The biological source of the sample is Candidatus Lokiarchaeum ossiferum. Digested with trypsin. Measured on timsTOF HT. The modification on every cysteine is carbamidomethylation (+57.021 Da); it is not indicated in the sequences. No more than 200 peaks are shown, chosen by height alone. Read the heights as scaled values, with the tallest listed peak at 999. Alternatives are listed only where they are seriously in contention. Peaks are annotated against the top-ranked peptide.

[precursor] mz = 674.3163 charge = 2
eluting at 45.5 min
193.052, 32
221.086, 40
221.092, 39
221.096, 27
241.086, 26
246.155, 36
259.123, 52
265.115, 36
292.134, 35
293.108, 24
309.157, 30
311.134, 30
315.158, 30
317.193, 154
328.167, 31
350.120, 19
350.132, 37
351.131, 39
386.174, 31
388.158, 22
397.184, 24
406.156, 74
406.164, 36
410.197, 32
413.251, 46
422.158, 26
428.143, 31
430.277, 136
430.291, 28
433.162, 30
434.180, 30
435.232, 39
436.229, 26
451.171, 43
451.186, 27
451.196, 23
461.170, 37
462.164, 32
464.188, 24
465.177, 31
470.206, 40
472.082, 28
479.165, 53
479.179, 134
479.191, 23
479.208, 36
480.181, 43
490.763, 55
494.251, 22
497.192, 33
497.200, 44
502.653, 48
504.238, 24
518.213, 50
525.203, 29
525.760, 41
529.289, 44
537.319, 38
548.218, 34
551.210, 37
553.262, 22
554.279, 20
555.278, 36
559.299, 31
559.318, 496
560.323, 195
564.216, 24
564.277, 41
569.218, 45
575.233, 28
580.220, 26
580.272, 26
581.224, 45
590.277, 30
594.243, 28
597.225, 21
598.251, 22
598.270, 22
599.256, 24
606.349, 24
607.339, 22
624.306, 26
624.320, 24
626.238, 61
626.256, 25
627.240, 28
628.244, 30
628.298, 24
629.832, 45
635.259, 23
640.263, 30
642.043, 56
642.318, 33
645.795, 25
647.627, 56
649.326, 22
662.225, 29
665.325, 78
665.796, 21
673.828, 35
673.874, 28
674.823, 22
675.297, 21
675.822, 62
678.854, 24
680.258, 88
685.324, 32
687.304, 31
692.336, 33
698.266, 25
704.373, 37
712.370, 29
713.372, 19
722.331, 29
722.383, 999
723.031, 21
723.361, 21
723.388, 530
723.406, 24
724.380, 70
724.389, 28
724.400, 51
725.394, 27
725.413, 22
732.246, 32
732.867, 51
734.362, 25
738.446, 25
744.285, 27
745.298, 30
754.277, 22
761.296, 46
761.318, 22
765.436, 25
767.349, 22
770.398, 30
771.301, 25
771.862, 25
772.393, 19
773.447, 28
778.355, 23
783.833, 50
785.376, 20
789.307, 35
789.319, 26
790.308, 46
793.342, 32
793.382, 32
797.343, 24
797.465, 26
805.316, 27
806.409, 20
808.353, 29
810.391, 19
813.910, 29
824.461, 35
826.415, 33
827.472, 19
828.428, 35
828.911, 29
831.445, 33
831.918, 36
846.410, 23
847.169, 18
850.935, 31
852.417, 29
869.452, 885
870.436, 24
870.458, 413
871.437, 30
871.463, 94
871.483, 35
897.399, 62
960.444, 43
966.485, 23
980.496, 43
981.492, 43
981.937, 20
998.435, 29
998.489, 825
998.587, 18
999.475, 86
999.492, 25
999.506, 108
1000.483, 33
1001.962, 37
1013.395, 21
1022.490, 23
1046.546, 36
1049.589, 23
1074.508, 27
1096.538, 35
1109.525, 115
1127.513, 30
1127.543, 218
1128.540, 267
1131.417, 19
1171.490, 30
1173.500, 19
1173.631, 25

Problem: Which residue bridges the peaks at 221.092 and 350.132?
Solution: Subtraction gives 129.040, which matches the residue mass of glutamate (E) (129.043).

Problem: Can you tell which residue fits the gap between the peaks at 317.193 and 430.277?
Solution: The residue mass of leucine or isoleucine (L/I) is 113.084, which matches the gap of 113.084.

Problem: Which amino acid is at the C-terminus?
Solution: The residue is arginine (R).

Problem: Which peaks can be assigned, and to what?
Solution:
b2: 221.092
y2: 246.155
y3: 317.193
b3: 350.132
int(EEF): 406.164
y4-NH3: 413.251
int(YEE): 422.158
y4: 430.277
y7^2: 435.232
b4-H2O: 461.170
b4: 479.179
b4+i: 480.181
int(FYEI): 553.262
y5: 559.318
y5+i: 560.323
y9^2: 564.277
a5: 598.251
b5: 626.238
b5+i: 627.240
y10^2: 645.795
prec-NH3^2: 665.796
y6-H2O: 704.373
y6: 722.383
y6+i: 723.388
y6+2i: 724.389
a6: 761.318
b6-H2O: 771.301
b6: 789.307
y7-NH3: 852.417
y7: 869.452
y7+i: 870.458
y7+2i: 871.463
y8-H2O: 980.496
y8-H2O+i: 981.492
y8: 998.489
y8+i: 999.492
y9-H2O: 1109.525
y9: 1127.543
y9+i: 1128.540
b10: 1173.500

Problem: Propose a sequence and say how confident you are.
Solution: GYEEFYEIAAR
P(correct): 0.99

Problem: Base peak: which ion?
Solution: m/z 722.383 = y6; the last 6 residues (YEIAAR), charge 1+.

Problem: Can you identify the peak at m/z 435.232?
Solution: m/z 435.232 represents y7^2, namely the last 7 residues (FYEIAAR), charge 2+.

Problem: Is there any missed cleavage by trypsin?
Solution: No missed sites.